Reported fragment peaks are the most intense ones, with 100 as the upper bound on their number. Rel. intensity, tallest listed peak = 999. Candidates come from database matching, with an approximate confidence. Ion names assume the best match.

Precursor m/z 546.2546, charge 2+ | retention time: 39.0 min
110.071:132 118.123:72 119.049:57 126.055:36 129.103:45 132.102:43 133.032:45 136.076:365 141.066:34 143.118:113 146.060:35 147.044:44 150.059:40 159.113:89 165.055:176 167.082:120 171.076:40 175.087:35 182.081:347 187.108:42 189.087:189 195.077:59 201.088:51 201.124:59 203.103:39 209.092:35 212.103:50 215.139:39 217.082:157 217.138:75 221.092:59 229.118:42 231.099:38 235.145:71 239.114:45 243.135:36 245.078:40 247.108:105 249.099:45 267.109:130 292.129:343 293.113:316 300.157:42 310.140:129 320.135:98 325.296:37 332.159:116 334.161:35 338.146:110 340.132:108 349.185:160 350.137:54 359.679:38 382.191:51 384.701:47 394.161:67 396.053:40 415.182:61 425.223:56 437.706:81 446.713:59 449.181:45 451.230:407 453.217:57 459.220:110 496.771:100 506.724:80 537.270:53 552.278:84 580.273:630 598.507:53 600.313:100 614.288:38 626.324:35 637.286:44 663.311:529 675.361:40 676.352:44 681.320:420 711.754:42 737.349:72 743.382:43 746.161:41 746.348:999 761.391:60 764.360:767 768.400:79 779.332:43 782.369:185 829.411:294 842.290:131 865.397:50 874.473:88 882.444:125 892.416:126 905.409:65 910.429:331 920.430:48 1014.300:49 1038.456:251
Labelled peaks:
- imm. H, 110.071
- imm. Y, 136.076
- y1, 182.081
- EA internal, 201.088
- TT internal, 203.103
- LE-CO internal, 215.139
- ET internal, 231.099
- a2, 239.114
- LE internal, 243.135
- b2-H2O, 249.099
- b2, 267.109
- y2-H2O, 292.129
- y2-NH3, 293.113
- y2, 310.140
- b3-H2O, 320.135
- b6-H2O^2, 332.159
- b3, 338.146
- y3-NH3, 394.161
- b8-H2O^2, 446.713
- b4, 451.230
- a5, 552.278
- b5, 580.273
- b6-H2O, 663.311
- b6, 681.320
- b7-H2O, 764.360
- b7, 782.369
- b8-H2O, 892.416
- b8, 910.429
Match: HEALETTQY [confident, 99%]
Modified residues: none
Monoisotopic mass: 1090.4931 Da
Precursor mass error: +1.4 ppm
Bonds covered: 7 of 8
Source protein: Collagen alpha-2(VI) chain (COL6A2, P12110)
Species: Homo sapiens
Neutral mass: 1090.495 Da
Order not shown by the fragments: H1-E2

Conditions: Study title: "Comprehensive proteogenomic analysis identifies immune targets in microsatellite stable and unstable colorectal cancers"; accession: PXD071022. The sample originates from Homo sapiens. Sample conditions: material: primary tumor tissue (large intestine); clinical group: colorectal adenocarcinoma; extract: HLA class I peptides (W6/32 immunoprecipitation). The spectra come from peptides that were not subjected to protease digestion. The instrument used was Orbitrap Ascend.